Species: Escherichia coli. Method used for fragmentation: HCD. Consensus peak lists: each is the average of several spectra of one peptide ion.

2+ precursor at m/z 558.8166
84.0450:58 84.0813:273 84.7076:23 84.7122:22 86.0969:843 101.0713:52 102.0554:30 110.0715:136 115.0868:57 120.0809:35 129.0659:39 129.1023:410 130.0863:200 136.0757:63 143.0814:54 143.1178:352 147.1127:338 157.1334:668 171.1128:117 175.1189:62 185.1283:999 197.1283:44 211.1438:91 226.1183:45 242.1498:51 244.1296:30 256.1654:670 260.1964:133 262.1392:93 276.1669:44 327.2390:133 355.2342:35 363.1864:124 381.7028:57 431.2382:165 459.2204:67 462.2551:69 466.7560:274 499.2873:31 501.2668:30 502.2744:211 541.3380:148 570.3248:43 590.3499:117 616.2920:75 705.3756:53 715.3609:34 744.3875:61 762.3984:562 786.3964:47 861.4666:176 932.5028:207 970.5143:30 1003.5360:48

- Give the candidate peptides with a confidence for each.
  LAAVGDKVTDK
Est. probability: 99%
Competing matches: nothing close

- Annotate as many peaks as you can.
  147.1127 [y(1) +K], 262.1392 [y(2) +D], 363.1864 [y(3) +T], 462.2551 [y(4) +V], 590.3499 [y(5) +K], 705.3756 [y(6) +D], 762.3984 [y(7) +G], 381.7028 [y(7)++], 861.4666 [y(8) +V], 431.2382 [y(8)++], 932.5028 [y(9) +A], 466.7560 [y(9)++], 1003.5360 [y(10) +A], 502.2744 [y(10)++], 185.1283 [b(2) +LA], 256.1654 [b(3) +A], 355.2342 [b(4) +V], 970.5143 [b(10)], 129.1023 [y(1)-H2O], 130.0863 [y(1)-NH3], 244.1296 [y(2)-H2O], 744.3875 [y(7)-H2O], 157.1334 [a(2)], 327.2390 [a(4)], 115.0868 [AA-CO internal], 143.0814 [AA internal], 143.1178 [AV-CO internal], 171.1128 [AV internal], 242.1498 [AAV internal], 84.0813 [K-NH3 immonium], 86.0969 [L/I immonium]

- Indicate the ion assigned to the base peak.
  For m/z 185.1283, the assignment is b(2): the first 2 residues (LA), charge 1+.

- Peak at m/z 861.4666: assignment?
  The peak at m/z 861.4666 belongs to y(8), i.e. the last 8 residues (VGDKVTDK), charge 1+.